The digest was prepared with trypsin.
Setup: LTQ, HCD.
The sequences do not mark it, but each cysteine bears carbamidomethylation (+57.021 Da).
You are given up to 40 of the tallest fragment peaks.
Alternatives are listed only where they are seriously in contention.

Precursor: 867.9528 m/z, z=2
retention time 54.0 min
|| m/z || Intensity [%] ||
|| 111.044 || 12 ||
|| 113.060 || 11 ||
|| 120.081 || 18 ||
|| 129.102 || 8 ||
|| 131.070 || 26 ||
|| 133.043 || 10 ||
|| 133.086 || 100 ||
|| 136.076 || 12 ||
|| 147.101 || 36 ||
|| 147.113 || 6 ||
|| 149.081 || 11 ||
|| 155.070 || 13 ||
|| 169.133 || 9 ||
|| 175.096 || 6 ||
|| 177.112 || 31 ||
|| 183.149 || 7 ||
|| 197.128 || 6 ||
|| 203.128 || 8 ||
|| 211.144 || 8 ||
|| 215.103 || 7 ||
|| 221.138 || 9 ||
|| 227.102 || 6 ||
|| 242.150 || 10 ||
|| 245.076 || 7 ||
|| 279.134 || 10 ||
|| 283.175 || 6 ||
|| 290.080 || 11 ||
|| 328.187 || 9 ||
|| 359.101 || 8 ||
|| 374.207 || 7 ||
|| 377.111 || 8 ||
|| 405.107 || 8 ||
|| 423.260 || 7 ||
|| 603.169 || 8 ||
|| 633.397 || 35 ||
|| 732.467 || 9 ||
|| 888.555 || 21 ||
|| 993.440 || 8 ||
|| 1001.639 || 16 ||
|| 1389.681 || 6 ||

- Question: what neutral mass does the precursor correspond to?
  Neutral mass = 2 × (m/z − 1.00728) = 1733.891 Da.

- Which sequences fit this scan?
  1) DECESILGVVPLYLK [99%]

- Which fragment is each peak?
  m/z 147.113: y1
m/z 423.260: y3
m/z 633.397: y5
m/z 732.467: y6
m/z 888.555: y8
m/z 1001.639: y9
m/z 245.076: b2
m/z 405.107: b3
m/z 129.102: y1-H2O
m/z 603.169: b5-H2O
m/z 377.111: a3
m/z 374.207: internal-PLY
m/z 133.043: immonium C(cam)
m/z 136.076: immonium Y